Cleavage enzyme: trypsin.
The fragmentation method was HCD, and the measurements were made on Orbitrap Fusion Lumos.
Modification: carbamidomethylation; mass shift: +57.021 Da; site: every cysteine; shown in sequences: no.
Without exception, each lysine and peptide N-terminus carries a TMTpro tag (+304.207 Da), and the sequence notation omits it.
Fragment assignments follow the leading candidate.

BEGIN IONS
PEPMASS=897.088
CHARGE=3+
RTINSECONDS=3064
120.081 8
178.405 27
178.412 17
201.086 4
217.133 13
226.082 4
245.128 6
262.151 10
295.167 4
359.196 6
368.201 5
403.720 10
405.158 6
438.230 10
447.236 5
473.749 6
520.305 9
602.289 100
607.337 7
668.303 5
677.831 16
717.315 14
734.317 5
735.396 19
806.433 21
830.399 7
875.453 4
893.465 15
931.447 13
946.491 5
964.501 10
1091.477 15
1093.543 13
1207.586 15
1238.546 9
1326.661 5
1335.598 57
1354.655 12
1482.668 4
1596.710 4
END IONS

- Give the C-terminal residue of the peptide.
  Residue: arginine (R).

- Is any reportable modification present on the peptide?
  No reportable modification.

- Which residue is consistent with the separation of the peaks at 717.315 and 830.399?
  The two peaks differ by 113.084; this matches leucine or isoleucine (L/I), residue mass 113.084.

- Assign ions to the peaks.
  y2 at 262.151 | y5 at 602.289 | y6 at 717.315 | y7 at 830.399 | y8 at 931.447 | y9 at 1091.477 | y10 at 1238.546 | y11 at 1335.598 | y11^2 at 668.303 | y12 at 1482.668 | y13 at 1596.710 | b2 at 520.305 | b3 at 607.337 | b4 at 735.396 | b5 at 806.433 | b6 at 893.465 | b7 at 964.501 | b8 at 1093.543 | b9 at 1207.586 | b10 at 1354.655 | b6-H2O at 875.453 | b7-H2O at 946.491 | a10 at 1326.661 | internal-AE at 201.086 | internal-FP-CO at 217.133 | internal-FP at 245.128 | internal-PFC at 405.158 | internal-PFCTID at 734.317 | Imm-F at 120.081

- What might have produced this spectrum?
  TNSQASAENFPFCTIDPNESR
Confidence in the match: 99%
Other candidates: nothing close

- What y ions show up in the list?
  y2, y5, y6, y7, y8, y9, y10, y11, y12 and y13.